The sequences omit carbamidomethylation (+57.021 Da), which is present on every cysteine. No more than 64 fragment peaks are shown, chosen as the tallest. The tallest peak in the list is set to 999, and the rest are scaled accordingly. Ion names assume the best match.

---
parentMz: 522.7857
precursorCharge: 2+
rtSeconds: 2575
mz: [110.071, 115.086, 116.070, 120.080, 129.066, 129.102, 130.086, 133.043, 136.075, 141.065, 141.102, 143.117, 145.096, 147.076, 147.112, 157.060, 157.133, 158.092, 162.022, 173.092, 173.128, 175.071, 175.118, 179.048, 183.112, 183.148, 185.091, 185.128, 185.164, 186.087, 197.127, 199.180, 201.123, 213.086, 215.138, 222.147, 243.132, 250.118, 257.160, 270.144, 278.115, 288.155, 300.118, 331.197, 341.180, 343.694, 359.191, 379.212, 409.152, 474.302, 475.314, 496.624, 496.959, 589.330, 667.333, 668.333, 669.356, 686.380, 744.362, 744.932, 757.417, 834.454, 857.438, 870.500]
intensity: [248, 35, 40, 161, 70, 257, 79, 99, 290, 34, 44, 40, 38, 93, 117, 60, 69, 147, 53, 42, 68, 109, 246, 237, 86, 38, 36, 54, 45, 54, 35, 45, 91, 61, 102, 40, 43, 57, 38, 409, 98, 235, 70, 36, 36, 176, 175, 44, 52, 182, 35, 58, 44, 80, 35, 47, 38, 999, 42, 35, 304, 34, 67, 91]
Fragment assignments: a2 at 147.076, b2-18 at 157.060, internal LA-28 at 157.133, y1-17 at 158.092, internal SL-28 at 173.128, b2 at 175.071, y1 at 175.118, internal SL-18 at 183.112, internal PD-28 at 185.091, internal LA at 185.128, internal SL at 201.123, internal PD at 213.086, y2-17 at 257.160, b3-18 at 270.144, b3 at 288.155, internal PDS at 300.118, a4 at 331.197, b4-18 at 341.180, y6^2 at 343.694, b4 at 359.191, y7^2 at 379.212, y4 at 474.302, y5 at 589.330, y6-17 at 669.356, y6 at 686.380, y7 at 757.417, y8 at 870.500
Possible peptides:
1. SSLAPDSLVR - very high
Modified residues: none | Molecular formula: C44H77N13O16 | Error: -4.1 ppm | Matched intensity: 58% | Bonds covered: 6 of 9 | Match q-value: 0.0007 | Protein match: Chromatin-remodeling ATPase INO80 (INO80, Q9ULG1) | Position in protein: 1535-1544 | Species: Homo sapiens | Measured neutral mass: 1043.557 Da | Residues the ladder does not order: S7-V9

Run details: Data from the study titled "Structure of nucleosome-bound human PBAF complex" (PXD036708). Species sampled: Homo sapiens. For digestion, trypsin was used. Spectra from Q Exactive, fragmentation method HCD.